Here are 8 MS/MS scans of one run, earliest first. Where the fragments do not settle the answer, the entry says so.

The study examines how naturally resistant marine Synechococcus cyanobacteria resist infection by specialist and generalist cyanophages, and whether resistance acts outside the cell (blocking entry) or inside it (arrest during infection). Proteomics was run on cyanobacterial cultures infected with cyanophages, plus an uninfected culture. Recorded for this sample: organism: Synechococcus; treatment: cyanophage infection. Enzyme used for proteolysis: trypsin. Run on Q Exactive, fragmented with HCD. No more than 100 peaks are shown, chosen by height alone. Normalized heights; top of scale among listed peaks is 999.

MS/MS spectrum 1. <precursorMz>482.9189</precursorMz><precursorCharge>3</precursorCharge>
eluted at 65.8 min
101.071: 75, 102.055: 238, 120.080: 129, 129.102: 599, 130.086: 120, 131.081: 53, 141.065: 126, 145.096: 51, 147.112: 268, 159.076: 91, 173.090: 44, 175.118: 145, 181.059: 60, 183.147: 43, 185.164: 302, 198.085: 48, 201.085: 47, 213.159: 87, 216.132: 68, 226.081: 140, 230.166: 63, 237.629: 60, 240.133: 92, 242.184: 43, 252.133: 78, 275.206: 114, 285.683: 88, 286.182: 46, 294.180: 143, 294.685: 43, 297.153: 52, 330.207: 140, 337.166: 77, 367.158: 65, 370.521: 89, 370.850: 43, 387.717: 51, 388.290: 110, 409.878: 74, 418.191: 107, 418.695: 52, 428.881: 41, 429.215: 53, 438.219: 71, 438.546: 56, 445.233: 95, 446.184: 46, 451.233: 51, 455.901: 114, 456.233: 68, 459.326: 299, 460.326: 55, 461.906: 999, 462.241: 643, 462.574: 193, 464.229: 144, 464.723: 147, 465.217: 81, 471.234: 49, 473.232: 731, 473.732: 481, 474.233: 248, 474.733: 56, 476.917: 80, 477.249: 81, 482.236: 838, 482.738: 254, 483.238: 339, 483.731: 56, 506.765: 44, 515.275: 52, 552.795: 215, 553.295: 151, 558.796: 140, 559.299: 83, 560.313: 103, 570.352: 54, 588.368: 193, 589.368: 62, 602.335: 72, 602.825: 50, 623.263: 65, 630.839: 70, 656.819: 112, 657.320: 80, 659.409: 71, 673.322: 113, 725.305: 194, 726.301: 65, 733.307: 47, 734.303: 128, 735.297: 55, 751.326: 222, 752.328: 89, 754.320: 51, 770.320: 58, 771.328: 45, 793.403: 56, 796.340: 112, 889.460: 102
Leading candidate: [Carbamidomethyl]-EGVSKDDAEALKK
Conf.: medium, 70%
Also possible: E[Carbamidomethyl]GVSKDDAEALKK (very low, 20%)
These differ only in where the modification sits.
Interpreted peaks (top candidate): 102.055 [Imm-E], 129.102 [y1-H2O], 130.086 [y1-NH3], 147.112 [y1], 159.076 [a1], 226.081 [b2-H2O], 230.166 [y4++], 275.206 [y2], 285.683 [y5-H2O++], 286.182 [y5-H2O++ iso1], 330.207 [y6++], 387.717 [y7++], 388.290 [y3], 445.233 [y8++], 446.184 [internal-SKDD], 459.326 [y4], 460.326 [y4 iso1], 476.917 [precursor-H2O+++], 477.249 [precursor-H2O+++ iso1], 552.795 [y10++], 553.295 [y10++ iso1], 570.352 [y5-H2O], 588.368 [y5], 589.368 [y5 iso1], 602.335 [y11++], 630.839 [y12++], 659.409 [y6], 770.320 [b7-H2O], 771.328 [b7-H2O iso1], 889.460 [y8]

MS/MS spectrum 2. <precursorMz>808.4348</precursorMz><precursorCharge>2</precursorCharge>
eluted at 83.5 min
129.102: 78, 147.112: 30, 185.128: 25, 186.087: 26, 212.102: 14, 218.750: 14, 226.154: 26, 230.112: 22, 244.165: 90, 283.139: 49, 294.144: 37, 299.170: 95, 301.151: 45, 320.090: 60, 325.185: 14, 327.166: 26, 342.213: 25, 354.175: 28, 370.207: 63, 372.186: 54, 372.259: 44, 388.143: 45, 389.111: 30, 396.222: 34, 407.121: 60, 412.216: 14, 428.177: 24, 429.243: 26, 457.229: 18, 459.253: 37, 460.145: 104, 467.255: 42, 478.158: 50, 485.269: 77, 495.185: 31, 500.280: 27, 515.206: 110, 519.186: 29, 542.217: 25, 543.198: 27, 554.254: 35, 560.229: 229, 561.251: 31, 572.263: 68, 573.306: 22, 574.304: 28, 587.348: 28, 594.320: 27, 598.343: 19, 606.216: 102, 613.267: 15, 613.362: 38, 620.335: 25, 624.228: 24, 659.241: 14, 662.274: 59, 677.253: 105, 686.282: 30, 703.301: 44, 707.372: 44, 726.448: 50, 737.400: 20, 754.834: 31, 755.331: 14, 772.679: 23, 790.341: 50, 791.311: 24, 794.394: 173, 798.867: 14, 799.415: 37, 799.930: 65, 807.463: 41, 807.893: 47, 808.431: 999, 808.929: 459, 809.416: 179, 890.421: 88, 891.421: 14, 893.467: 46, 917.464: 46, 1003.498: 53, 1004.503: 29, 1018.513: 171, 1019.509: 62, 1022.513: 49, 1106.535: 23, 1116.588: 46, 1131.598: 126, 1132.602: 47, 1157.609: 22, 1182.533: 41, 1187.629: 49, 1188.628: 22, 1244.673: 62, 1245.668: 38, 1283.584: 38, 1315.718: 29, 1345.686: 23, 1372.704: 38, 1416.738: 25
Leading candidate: AASAALITNTN[Deamidated]SQPKK
Conf.: low, 45%
Also possible: AASAALITNTN[Deamidated]SQKPK (very low, 35%); AASAALITN[Deamidated]TNSQPKK (very low, 15%)
Interpreted peaks (top candidate): 129.102 [y1-H2O], 147.112 [y1], 212.102 [b3-H2O], 230.112 [b3], 283.139 [b4-H2O], 301.151 [b4], 354.175 [b5-H2O], 372.186 [b5], 372.259 [y3], 428.177 [internal-N[Deamidated]SQP], 467.255 [b6-H2O], 485.269 [b6], 587.348 [y5], 737.400 [y14++], 808.431 [precursor++], 808.929 [precursor++ iso1], 917.464 [y8], 1018.513 [y9], 1019.509 [y9 iso1], 1131.598 [y10], 1132.602 [y10 iso1], 1244.673 [y11], 1245.668 [y11 iso1], 1315.718 [y12]

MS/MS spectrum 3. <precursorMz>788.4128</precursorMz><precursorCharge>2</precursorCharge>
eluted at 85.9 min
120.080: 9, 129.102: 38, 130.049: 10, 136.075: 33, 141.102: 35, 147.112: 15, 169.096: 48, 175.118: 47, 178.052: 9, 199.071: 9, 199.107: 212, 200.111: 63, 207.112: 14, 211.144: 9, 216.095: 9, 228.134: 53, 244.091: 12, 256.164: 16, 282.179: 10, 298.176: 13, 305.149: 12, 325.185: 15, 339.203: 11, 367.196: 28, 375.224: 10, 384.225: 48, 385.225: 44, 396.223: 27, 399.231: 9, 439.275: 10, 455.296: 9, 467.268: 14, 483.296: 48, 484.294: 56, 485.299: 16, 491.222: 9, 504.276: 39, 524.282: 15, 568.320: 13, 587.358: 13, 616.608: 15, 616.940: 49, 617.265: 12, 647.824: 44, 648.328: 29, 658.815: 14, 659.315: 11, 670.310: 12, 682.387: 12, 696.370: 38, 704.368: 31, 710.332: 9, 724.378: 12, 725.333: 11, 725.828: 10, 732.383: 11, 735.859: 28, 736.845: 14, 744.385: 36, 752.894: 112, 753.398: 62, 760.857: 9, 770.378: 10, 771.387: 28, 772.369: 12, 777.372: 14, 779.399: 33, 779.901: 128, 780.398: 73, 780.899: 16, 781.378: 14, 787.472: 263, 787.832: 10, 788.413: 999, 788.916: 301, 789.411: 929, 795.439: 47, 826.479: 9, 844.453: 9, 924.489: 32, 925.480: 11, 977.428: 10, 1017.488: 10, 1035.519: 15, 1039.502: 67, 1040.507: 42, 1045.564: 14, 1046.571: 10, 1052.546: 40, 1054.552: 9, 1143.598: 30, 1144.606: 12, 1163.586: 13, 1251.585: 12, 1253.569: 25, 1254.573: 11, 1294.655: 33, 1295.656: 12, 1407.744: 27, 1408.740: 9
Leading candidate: APLNQQEVQNH[Carbamidomethyl]IK
Conf.: medium, 75%
Interpreted peaks: 129.102 [y1-H2O], 141.102 [a2], 147.112 [y1], 169.096 [b2], 282.179 [b3], 325.185 [internal-PLN], 396.223 [b4], 524.282 [b5], 568.320 [y4], 647.824 [y10++], 648.328 [y10++ iso1], 658.815 [b11++], 659.315 [b11++ iso1], 696.370 [y5], 704.368 [y11++], 744.385 [y12-NH3++], 752.894 [y12++], 753.398 [y12++ iso1], 779.399 [precursor-H2O++], 779.901 [precursor-NH3++], 780.398 [precursor-NH3++ iso1], 780.899 [precursor-NH3++ iso2], 781.378 [b7], 788.413 [precursor++], 788.916 [precursor++ iso1], 795.439 [y6], 924.489 [y7], 1035.519 [y8-NH3], 1052.546 [y8], 1163.586 [y9-NH3], 1294.655 [y10], 1295.656 [y10 iso1], 1407.744 [y11], 1408.740 [y11 iso1]

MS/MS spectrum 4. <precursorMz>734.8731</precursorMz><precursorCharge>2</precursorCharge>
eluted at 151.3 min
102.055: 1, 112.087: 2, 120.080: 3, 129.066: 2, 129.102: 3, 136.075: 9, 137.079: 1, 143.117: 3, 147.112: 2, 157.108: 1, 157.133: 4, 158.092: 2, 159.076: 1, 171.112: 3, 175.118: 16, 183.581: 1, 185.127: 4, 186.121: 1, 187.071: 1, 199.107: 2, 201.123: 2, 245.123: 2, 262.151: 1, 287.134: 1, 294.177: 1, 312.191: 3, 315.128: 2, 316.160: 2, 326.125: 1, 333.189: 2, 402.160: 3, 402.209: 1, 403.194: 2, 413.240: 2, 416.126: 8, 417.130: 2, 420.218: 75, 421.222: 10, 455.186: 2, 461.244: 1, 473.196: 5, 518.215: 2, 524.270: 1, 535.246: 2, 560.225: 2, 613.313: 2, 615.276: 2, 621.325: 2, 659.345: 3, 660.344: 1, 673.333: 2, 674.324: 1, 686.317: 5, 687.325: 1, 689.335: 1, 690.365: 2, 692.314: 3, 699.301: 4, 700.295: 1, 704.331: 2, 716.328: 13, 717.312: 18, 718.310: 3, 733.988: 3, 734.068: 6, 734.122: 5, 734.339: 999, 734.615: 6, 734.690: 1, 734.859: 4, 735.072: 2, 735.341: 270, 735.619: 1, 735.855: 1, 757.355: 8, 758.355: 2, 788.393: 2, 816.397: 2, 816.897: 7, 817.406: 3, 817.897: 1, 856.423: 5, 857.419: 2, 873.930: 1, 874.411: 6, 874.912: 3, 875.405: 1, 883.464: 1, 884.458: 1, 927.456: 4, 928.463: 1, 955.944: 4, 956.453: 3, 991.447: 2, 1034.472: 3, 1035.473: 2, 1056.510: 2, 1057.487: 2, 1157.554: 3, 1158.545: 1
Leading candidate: TPLTEAVAAAD[Dehydrated]SQGR
Conf.: low, 55%
Also possible: TPLTEAVAAADS[Dehydrated]QGR (very low, 30%)
These differ only in where the modification sits.
Interpreted peaks (top candidate): 102.055 [Imm-E], 112.087 [Imm-R-NH3], 157.108 [y1-H2O], 158.092 [y1-NH3], 171.112 [a2], 175.118 [y1], 199.107 [b2], 294.177 [b3-H2O], 312.191 [b3], 413.240 [b4], 524.270 [b5-H2O], 613.313 [b6], 615.276 [y6], 686.317 [y7], 687.325 [y7 iso1], 757.355 [y8], 758.355 [y8 iso1], 856.423 [y9], 857.419 [y9 iso1], 927.456 [y10], 928.463 [y10 iso1], 1056.510 [y11], 1157.554 [y12]

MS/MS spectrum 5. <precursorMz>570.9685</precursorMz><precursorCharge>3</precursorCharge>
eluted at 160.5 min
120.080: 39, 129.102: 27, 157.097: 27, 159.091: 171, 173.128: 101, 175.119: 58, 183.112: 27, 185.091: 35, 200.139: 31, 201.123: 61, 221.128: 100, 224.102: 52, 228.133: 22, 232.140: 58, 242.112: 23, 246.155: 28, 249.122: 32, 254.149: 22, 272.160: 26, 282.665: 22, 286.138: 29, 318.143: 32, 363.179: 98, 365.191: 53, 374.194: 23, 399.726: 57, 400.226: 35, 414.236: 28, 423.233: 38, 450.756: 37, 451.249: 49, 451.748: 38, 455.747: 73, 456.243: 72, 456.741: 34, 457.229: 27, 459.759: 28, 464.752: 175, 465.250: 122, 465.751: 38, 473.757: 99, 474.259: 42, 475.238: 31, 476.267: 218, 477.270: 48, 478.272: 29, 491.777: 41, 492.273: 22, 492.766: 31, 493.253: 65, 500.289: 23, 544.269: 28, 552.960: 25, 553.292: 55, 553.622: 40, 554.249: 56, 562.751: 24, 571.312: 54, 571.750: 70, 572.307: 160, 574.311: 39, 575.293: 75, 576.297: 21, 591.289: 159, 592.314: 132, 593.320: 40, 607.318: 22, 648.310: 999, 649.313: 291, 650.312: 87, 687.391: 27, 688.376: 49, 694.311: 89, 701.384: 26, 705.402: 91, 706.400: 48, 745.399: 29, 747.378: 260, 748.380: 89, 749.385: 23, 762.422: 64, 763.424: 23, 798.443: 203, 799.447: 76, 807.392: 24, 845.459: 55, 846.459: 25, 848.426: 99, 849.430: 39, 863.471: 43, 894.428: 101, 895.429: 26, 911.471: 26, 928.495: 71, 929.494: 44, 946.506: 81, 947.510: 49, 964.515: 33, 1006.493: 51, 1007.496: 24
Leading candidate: unassigned

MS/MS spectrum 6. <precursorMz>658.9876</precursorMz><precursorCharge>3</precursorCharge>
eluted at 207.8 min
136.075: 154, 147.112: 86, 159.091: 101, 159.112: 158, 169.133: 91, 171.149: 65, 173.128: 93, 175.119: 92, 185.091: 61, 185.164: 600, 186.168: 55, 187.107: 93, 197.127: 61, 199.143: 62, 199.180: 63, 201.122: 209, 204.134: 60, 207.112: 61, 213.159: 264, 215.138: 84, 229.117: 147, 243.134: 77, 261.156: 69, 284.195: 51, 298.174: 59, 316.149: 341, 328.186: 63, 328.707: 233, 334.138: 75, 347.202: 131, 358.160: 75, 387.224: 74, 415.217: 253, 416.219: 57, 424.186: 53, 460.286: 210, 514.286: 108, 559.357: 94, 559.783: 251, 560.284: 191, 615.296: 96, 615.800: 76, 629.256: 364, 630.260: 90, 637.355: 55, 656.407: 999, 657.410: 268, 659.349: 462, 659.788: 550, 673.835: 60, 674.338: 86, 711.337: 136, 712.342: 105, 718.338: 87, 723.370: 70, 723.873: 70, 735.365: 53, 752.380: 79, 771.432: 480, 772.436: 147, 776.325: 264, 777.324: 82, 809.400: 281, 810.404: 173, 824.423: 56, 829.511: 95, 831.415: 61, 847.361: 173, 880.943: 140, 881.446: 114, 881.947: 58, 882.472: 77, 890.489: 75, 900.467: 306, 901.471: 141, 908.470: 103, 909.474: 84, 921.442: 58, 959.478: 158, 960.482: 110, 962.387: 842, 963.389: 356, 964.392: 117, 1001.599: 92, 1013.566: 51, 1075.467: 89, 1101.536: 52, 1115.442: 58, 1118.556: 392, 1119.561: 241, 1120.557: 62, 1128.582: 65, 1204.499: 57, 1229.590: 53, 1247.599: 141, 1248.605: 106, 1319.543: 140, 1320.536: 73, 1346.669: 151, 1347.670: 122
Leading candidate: M[Oxidation]IQE[Dehydrated]EFADLEDPVLTAR
Conf.: low, 60%
Also possible: M[Oxidation]IQEE[Dehydrated]FADLEDPVLTAR (very low, 25%)
These differ only in where the modification sits.
Interpreted peaks (top candidate): 175.119 [y1], 197.127 [b2-CH4SO], 328.707 [y6++], 334.138 [internal-FAD], 347.202 [y3], 358.160 [internal-DLE], 460.286 [y4], 559.357 [y5], 629.256 [b5], 630.260 [b5 iso1], 656.407 [y6], 657.410 [y6 iso1], 771.432 [y7], 772.436 [y7 iso1], 776.325 [b6], 777.324 [b6 iso1], 847.361 [b7], 882.472 [y8-H2O], 900.467 [y8], 901.471 [y8 iso1], 962.387 [b8], 963.389 [b8 iso1], 964.392 [b8 iso2], 1013.566 [y9], 1075.467 [b9], 1128.582 [y10], 1319.543 [b11], 1320.536 [b11 iso1]

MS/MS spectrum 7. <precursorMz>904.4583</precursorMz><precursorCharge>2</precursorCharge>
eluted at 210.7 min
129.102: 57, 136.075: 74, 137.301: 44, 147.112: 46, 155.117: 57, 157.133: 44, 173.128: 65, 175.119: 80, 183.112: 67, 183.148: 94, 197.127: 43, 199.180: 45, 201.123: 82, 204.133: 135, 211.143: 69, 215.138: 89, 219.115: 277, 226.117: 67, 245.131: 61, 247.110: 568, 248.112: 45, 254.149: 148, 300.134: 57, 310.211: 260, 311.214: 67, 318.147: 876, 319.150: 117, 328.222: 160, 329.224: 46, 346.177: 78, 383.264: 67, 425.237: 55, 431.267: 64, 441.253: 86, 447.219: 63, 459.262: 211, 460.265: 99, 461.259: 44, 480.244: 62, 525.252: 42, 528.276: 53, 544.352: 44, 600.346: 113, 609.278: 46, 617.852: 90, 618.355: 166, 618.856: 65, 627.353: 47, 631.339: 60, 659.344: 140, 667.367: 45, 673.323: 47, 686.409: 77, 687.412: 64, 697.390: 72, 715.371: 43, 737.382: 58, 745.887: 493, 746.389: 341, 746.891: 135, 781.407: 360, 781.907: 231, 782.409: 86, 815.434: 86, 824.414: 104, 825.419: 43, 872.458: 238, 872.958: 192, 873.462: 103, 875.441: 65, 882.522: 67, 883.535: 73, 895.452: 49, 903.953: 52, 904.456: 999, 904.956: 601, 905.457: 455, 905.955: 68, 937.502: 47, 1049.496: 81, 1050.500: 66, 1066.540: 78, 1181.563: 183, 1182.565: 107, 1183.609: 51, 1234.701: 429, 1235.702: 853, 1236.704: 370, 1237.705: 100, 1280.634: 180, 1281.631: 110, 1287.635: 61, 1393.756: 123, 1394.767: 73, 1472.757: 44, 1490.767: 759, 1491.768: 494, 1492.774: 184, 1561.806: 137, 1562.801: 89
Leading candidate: no confident match

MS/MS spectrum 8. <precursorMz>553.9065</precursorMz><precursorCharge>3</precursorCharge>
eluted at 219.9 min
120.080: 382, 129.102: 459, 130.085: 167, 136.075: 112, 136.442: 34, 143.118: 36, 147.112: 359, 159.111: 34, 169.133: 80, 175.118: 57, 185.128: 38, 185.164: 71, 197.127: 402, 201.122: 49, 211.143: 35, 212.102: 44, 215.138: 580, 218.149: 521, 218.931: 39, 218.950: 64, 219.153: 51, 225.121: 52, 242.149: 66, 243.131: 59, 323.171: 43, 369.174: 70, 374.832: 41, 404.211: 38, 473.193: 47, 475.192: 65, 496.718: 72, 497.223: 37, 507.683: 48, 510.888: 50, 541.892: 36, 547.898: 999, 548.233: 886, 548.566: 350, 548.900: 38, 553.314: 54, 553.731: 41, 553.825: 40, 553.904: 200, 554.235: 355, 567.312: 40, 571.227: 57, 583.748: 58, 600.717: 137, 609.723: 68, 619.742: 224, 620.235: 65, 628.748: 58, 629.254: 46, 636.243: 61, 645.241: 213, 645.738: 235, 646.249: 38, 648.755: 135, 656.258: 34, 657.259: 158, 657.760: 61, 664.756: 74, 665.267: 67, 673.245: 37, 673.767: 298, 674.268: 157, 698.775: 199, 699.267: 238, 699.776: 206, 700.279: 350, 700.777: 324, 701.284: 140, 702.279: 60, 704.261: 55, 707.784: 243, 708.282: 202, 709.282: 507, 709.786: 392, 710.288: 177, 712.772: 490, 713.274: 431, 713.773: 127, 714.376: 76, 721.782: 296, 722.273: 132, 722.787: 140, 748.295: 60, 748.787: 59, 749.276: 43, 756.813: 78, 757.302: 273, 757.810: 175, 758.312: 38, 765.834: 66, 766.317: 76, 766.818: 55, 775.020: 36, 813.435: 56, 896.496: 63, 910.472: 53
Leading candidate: ELAGFYQFFDGEAK, carrying a potassium ion in place of a proton (+37.956 Da) at an undetermined site
Conf.: fairly high, 90%
Interpreted peaks: 120.080 [Imm-F], 129.102 [y1-H2O], 130.085 [y1-NH3], 136.075 [Imm-Y], 147.112 [y1], 185.128 [internal-LA], 201.122 [y2-NH3], 215.138 [a2], 218.149 [y2], 219.153 [y2 iso1], 225.121 [b2-H2O], 242.149 [internal-LAG], 243.131 [b2], 404.211 [y4], 473.193 [y12+++], 510.888 [y13+++], 547.898 [precursor-H2O+++], 548.233 [precursor-H2O+++ iso1], 548.566 [precursor-H2O+++ iso2], 548.900 [precursor-H2O+++ iso3], 553.904 [precursor+++], 554.235 [precursor+++ iso1], 664.756 [y11-H2O++], 665.267 [y11-NH3++], 673.767 [y11++], 674.268 [y11++ iso1], 700.279 [y12-H2O++], 700.777 [y12-H2O++ iso1], 701.284 [y12-H2O++ iso2], 704.261 [y6], 709.282 [y12++], 709.786 [y12++ iso1], 710.288 [y12++ iso2], 756.813 [y13-H2O++], 765.834 [y13++]